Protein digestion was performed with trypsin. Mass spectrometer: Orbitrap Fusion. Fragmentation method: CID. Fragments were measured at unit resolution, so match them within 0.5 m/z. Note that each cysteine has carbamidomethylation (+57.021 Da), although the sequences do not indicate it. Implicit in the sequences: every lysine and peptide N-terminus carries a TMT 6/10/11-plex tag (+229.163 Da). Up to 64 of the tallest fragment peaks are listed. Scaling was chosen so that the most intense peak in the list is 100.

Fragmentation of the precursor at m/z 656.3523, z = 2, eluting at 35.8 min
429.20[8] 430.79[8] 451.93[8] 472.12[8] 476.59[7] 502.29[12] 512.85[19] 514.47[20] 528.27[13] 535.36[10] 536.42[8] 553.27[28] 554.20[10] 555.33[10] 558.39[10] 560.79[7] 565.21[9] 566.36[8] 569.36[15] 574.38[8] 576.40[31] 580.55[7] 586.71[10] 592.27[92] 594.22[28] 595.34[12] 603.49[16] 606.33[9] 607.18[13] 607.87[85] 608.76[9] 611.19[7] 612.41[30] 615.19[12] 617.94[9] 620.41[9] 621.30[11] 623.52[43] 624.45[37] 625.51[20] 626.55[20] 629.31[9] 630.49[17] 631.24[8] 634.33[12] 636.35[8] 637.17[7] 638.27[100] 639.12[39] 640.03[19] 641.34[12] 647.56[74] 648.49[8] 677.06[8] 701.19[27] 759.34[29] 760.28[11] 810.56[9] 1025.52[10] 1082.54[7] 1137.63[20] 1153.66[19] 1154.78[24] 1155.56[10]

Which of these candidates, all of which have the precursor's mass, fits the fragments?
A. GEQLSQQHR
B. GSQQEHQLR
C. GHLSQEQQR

Option B: GSQQEHQLR. The b and y ions that match come to 4 for A, 9 for B and 6 for C.

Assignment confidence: 98%
Peak assignments:
  502.29 b3
  553.27 y4
  554.20 y4 13C
  612.41 b4-18
  630.49 b4
  647.56 prec-18^2
  759.34 b5
  760.28 b5 13C
  810.56 y6
  1025.52 y8
  1137.63 b8